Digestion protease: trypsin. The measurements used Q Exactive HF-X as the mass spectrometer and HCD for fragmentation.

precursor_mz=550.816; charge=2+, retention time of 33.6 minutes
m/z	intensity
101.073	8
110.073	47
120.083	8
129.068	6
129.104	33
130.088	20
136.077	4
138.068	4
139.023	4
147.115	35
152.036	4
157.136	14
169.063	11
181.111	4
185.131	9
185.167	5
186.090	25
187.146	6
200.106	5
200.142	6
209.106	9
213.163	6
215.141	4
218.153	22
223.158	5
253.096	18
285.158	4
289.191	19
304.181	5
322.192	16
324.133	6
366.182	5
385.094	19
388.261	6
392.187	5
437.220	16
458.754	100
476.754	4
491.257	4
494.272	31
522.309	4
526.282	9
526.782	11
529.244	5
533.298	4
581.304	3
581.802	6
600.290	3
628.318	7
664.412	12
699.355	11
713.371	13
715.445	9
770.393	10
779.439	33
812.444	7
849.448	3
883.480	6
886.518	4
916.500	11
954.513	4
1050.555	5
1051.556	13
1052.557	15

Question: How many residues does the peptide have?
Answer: It has 10 residues.

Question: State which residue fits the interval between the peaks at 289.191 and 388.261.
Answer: A gap of 99.070 fits valine (V), residue mass 99.068.

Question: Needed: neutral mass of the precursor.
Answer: A neutral mass of 1099.617 Da follows from (m/z − 1.00728) × 2.

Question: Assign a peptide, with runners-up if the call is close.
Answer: LAHDLYVAAK, 99%

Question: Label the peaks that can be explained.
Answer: 110.073 -> immonium H | 129.104 -> y1-H2O | 130.088 -> y1-NH3 | 136.077 -> immonium Y | 147.115 -> y1 | 157.136 -> a2 | 181.111 -> int. AH-CO | 185.131 -> b2 | 200.142 -> y2-H2O | 209.106 -> int. AH | 218.153 -> y2 | 253.096 -> int. HD | 289.191 -> y3 | 304.181 -> b3-H2O | 322.192 -> b3 | 324.133 -> int. AHD | 366.182 -> int. HDL | 388.261 -> y4 | 392.187 -> int. DLY | 437.220 -> b4 | 458.754 -> y8²⁺ | 491.257 -> int. DLYV | 494.272 -> y9²⁺ | 529.244 -> int. HDLY | 664.412 -> y6 | 713.371 -> b6 | 779.439 -> y7 | 812.444 -> b7 | 883.480 -> b8 | 916.500 -> y8 | 954.513 -> b9

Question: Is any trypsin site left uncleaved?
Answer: No missed cleavages.

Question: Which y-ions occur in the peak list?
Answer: y1, y2, y3, y4, y6, y7, y8 and y9.

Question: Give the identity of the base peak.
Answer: m/z: 458.754 | Ion: y8²⁺ | Description: the last 8 residues (HDLYVAAK), charge 2+

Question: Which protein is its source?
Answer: Probable transcriptional regulatory protein KII88_03660 (KII88_03660, A0AB35FYU7, Leuconostoc gelidum), residues 28 to 37 (other genes whose proteins hold it: 2).